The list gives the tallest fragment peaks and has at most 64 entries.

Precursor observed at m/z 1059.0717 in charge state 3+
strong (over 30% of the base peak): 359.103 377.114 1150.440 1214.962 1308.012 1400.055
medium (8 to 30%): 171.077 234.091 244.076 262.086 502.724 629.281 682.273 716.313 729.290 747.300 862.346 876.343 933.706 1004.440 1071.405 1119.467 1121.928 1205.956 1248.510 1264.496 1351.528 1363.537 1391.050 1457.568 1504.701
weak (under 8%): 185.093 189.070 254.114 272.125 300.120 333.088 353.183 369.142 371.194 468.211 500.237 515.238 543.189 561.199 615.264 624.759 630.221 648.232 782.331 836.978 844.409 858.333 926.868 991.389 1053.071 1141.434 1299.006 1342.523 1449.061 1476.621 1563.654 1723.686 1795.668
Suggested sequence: C(cam)TDPSSVEGTC(cam)EEC(cam)SIDEDC(cam)KSNN(-nh3)GRW (prob. 0.45); else C(cam)TDPSSVEGTC(cam)EEC(cam)SIDEDC(cam)KSN(-nh3)NGRW (prob. 0.25); else anything else (prob. 0.30)
The site of the modification is ambiguous.
Precursor neutral mass: 3174.193 Da
What each peak is under the best match: 515.238 -> y(4) | 629.281 -> y(5) | 716.313 -> y(6) | 844.409 -> y(7) | 1004.440 -> y(8) | 502.724 -> y(8)^2 | 1119.467 -> y(9) | 1248.510 -> y(10) | 624.759 -> y(10)^2 | 1363.537 -> y(11) | 682.273 -> y(11)^2 | 1476.621 -> y(12) | 1563.654 -> y(13) | 782.331 -> y(13)^2 | 1723.686 -> y(14) | 862.346 -> y(14)^2 | 926.868 -> y(15)^2 | 991.389 -> y(16)^2 | 1071.405 -> y(17)^2 | 1121.928 -> y(18)^2 | 1150.440 -> y(19)^2 | 1214.962 -> y(20)^2 | 1264.496 -> y(21)^2 | 1308.012 -> y(22)^2 | 1351.528 -> y(23)^2 | 1400.055 -> y(24)^2 | 933.706 -> y(24)^3 | 1457.568 -> y(25)^2 | 262.086 -> b(2) | 377.114 -> b(3) | 561.199 -> b(5) | 648.232 -> b(6) | 747.300 -> b(7) | 876.343 -> b(8) | 1141.434 -> y(19)-H2O^2 | 1205.956 -> y(20)-H2O^2 | 1299.006 -> y(22)-H2O^2 | 1342.523 -> y(23)-H2O^2 | 1391.050 -> y(24)-H2O^2 | 1449.061 -> y(25)-NH3^2 | 244.076 -> b(2)-H2O | 359.103 -> b(3)-H2O | 543.189 -> b(5)-H2O | 630.221 -> b(6)-H2O | 729.290 -> b(7)-H2O | 858.333 -> b(8)-H2O | 234.091 -> a(2) | 1053.071 -> p-H2O^3 | 185.093 -> int. PS | 254.114 -> int. PSS-H2O | 272.125 -> int. PSS | 300.120 -> int. DPS | 371.194 -> int. PSSV | 500.237 -> int. PSSVE

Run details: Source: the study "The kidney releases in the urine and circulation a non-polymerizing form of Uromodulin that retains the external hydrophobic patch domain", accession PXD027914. Sample: Homo sapiens. The sample: method: Orbitrap Fusion Lumos, chymotrypsin digest, EThcD. The digest was prepared with chymotrypsin. Note that fragmentation was by HCD.